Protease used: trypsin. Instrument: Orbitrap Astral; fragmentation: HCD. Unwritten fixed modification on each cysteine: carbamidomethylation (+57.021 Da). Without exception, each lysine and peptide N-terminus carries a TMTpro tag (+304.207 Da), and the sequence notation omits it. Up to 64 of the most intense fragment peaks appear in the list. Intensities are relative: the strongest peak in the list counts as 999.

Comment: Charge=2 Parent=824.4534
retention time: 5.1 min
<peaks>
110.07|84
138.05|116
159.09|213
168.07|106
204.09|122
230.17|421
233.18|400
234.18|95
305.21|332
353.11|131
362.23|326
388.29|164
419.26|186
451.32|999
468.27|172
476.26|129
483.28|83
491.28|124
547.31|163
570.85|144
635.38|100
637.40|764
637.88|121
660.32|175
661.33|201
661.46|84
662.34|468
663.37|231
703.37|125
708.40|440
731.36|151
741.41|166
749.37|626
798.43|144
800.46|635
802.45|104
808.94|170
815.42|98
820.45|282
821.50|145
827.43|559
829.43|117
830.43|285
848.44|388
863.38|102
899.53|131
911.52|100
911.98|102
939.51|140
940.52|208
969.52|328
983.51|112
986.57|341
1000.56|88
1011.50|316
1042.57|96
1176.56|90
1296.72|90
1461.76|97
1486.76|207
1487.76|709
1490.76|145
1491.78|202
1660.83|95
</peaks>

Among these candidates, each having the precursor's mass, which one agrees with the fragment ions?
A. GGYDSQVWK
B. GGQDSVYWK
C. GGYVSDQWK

The answer is B. Matching the b and y ions to the spectrum gives 5 for A, 12 for B and 5 for C.

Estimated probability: 99%
What each peak is:
  451.32 y1
  637.40 y2
  800.46 y3
  749.37 b5
  662.34 b4
  848.44 b6
  986.57 y5
  305.21 intact tag
  969.52 y5-NH3
  362.23 b1
  1011.50 b7
  830.43 b6-H2O
  159.09 immonium W
  419.26 b2
  547.31 b3
  731.36 b5-H2O
  899.53 y4
  983.51 a7